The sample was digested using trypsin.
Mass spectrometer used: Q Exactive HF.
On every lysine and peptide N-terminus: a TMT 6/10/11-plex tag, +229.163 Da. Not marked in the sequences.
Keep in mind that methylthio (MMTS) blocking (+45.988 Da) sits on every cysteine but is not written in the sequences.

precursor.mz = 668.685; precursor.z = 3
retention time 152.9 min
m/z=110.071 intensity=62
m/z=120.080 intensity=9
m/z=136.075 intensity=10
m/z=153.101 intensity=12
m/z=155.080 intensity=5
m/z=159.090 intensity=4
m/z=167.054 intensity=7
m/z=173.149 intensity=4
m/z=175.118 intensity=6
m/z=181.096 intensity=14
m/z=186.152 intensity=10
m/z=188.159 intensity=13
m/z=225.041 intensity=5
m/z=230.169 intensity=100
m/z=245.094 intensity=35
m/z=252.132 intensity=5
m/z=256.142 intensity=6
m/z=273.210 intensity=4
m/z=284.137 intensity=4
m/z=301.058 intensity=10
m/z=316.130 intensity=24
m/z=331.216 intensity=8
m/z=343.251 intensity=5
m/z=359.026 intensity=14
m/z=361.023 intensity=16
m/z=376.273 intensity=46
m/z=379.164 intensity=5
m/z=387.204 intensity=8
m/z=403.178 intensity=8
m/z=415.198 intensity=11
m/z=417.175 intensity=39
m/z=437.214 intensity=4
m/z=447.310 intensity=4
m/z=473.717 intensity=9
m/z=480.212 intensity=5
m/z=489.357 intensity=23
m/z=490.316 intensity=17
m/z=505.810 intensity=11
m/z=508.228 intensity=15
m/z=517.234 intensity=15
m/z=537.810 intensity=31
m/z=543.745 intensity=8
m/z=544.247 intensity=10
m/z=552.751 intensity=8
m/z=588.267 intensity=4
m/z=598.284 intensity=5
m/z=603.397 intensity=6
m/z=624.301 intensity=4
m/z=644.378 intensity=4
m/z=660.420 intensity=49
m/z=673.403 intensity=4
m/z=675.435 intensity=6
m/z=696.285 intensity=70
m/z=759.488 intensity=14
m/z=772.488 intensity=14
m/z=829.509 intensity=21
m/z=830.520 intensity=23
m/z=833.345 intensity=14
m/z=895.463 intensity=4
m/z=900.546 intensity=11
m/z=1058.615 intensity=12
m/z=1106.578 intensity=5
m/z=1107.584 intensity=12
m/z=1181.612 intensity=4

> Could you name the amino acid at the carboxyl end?
Lysine, i.e. K.

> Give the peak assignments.
m/z 110.071: imm. H
m/z 155.080: int(GP)
m/z 159.090: imm. W
m/z 230.169: cleaved tag
m/z 256.142: int(PW-CO)
m/z 284.137: int(PW)
m/z 376.273: y1
m/z 379.164: b1
m/z 417.175: b5 2+
m/z 473.717: b6 2+
m/z 480.212: b2
m/z 489.357: y2
m/z 508.228: b7-H2O 2+
m/z 517.234: b7 2+
m/z 543.745: b8-H2O 2+
m/z 544.247: b8-H2O 2+ iso1
m/z 552.751: b8 2+
m/z 588.267: b9 2+
m/z 675.435: y3
m/z 696.285: b4
m/z 772.488: y4
m/z 829.509: y5
m/z 833.345: b5
m/z 900.546: y6
m/z 1058.615: y8

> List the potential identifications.
CTTDHISAAGPWLK
Confidence in the match: high

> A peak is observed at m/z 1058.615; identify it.
m/z 1058.615 is due to y8, that is, the last 8 residues (SAAGPWLK), charge 1+.

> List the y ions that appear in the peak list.
y1, y2, y3, y4, y5, y6 and y8.

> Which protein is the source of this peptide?
Aconitate hydratase, mitochondrial (Aco2, Q99KI0, Mus musculus), residues 592 to 605 (not unique: other genes encoding it, 1).